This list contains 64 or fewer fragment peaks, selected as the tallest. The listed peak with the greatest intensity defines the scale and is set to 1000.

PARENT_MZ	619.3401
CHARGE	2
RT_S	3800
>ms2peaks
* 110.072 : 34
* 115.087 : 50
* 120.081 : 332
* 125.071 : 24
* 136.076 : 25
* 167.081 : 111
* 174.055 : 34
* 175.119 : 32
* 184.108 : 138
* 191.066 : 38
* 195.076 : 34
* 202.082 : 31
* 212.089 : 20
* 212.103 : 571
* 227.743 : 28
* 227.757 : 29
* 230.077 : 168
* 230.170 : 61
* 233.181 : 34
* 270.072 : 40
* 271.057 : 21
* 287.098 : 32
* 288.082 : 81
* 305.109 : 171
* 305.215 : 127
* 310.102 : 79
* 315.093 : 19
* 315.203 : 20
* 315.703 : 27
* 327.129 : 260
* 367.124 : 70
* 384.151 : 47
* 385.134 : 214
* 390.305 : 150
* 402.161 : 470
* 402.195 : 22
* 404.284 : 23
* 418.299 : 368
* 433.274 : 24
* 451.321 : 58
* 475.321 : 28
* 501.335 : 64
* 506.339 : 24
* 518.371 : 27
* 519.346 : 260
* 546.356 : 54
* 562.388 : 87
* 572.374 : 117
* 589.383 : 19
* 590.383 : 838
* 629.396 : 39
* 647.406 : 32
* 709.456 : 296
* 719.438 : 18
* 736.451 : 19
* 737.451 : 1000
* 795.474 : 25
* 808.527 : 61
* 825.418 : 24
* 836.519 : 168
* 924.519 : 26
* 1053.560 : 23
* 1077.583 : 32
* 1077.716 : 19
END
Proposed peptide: [TMTpro]-ITAFVPNDG - 99%
PTMs: a TMTpro tag on the N-terminus
Chemical formula: C50[13C]7H89N11[15N]2O17
Calculated mass: 1236.6675 Da
Bond coverage: 7 of 8
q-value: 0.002
Residues the ladder does not order: D8-G9
Assignments: 120.081: Imm-F; 184.108: int PN-CO; 191.066: y2; 202.082: int ND-CO; 212.103: int PN; 230.077: int ND; 287.098: y3-H2O; 288.082: y3-NH3; 305.109: y3; 305.215: intact tag; 327.129: int PND; 384.151: y4-H2O; 385.134: y4-NH3; 390.305: a1; 402.161: y4; 418.299: b1; 501.335: b2-H2O; 519.346: b2; 562.388: a3; 572.374: b3-H2O; 590.383: b3; 709.456: a4; 719.438: b4-H2O; 737.451: b4; 808.527: a5; 836.519: b5

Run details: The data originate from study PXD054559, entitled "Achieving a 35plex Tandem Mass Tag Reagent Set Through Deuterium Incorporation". The sample analysed here came from Homo sapiens. Conditions of this sample: material: cells. Protein digestion was performed with trypsin. Fragmentation mode: HCD.